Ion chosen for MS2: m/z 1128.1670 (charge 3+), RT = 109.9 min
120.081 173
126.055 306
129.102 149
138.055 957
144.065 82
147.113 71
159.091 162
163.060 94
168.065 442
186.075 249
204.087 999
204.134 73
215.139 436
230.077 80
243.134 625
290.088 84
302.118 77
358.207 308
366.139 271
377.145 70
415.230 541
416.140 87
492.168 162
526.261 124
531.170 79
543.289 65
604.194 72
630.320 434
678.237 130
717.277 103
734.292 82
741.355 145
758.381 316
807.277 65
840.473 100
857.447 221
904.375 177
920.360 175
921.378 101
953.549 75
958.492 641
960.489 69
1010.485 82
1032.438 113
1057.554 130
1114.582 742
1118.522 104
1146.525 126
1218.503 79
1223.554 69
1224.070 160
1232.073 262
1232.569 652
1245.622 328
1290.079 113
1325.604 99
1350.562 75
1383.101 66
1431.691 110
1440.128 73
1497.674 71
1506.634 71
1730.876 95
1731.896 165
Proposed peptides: {"IEFDNDADPMSESKEDQWMGVTVQSQGPGGK": "confident"}
PTMs: none | Elemental formula: C142H216N38O54S2 | Precursor error: +0.8 ppm | Matched intensity: 56% | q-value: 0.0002 | From protein: Integrin alpha-6 (Itga6, Q61739) | Observed mass: 3381.479 Da
Peak identities:
- imm. F, 120.081
- y1-H2O, 129.102
- y1, 147.113
- imm. W, 159.091
- y2, 204.134
- a2, 215.139
- int DN, 230.077
- b2, 243.134
- y4, 358.207
- int FDN, 377.145
- y5, 415.230
- int DNDA, 416.140
- int FDND, 492.168
- y6-NH3, 526.261
- y6, 543.289
- y7, 630.320
- b6-NH3, 717.277
- b6, 734.292
- y8-NH3, 741.355
- y8, 758.381
- y9, 857.447
- b8, 920.360
- y10, 958.492
- y11, 1057.554
- y12, 1114.582
- y23-NH3++, 1223.554
- y23++, 1232.073
- y23++ iso1, 1232.569
- y13, 1245.622
- y14, 1431.691

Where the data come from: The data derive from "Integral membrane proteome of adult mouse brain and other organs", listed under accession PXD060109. The sample under study is from Mus musculus. Sample conditions: genotype: wild type; material: kidney; extract: integral membrane fraction (carbonate-extracted); time: adult. Cleaved with trypsin.